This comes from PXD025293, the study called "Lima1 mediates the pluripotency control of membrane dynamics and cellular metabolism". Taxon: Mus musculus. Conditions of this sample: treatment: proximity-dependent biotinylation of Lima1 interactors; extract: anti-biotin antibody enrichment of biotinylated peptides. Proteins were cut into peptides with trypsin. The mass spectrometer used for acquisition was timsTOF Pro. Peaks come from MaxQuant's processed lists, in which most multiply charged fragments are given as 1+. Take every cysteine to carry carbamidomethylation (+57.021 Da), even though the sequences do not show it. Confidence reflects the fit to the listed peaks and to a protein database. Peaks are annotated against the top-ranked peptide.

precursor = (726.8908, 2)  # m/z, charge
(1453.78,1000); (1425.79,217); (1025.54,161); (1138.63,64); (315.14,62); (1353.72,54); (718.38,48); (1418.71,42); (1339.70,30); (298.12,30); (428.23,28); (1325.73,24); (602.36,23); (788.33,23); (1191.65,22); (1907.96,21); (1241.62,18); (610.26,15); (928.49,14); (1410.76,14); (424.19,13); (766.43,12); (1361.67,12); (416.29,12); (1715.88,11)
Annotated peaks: 416.29 is y4; 602.36 is y5; 928.49 is y7; 1025.54 is y8; 1138.63 is y9; 315.14 is b2; 428.23 is b3; 298.12 is b2-NH3; 424.19 is internal PYY; 610.26 is internal PYYW
Suggested sequence: WQLPYYWVGIK [confident]
Mods: none
Molecular formula: C75H101N15O15
Monoisotopic mass: 1451.7602 Da
Intensity explained: 21%
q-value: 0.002
Species: Mus musculus
Stretches of unproven order: W1-Q2, V8-K11